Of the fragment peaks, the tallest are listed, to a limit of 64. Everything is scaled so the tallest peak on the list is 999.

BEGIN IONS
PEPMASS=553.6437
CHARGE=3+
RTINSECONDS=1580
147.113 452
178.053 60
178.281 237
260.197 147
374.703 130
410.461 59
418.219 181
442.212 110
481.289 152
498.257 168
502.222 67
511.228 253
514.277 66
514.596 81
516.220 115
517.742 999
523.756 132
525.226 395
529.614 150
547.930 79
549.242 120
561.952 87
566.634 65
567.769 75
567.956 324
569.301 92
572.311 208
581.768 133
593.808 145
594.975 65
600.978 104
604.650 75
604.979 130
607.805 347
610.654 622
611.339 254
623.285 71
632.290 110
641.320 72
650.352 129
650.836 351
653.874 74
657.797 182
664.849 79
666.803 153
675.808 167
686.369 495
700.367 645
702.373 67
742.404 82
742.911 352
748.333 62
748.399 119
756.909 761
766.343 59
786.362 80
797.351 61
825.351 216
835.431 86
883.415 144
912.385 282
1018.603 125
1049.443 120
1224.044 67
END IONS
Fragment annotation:
* 147.113 = y1+
* 260.197 = y2+
* 1018.603 = y9+
* 702.373 = y12++
* 481.289 = b4+
* 641.320 = b5+
* 569.301 = b10++
* 650.836 = b11++
* 700.367 = b12++
* 756.909 = b13++
* 742.911 = y13-H2O++
* 748.399 = b13-NH3++
Leading candidate: RVPQC(cam)PSGRVYVLK
Match confidence: firm
Modified residues: carbamidomethylation on C5
Elemental formula: C73H123N23O19S
Cleavages seen: 7 of 13
Neutral mass: 1657.909 Da

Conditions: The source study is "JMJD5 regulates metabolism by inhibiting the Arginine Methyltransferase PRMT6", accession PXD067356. The study's record names Homo sapiens and Mus musculus. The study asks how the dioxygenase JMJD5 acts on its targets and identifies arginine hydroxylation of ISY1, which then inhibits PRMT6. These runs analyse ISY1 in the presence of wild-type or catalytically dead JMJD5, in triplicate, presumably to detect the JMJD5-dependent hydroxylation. Recorded for this sample: genotype: JMJD5 wild type. Digestion of the proteins employed trypsin. Note that the data were acquired on Orbitrap Fusion Lumos with HCD fragmentation.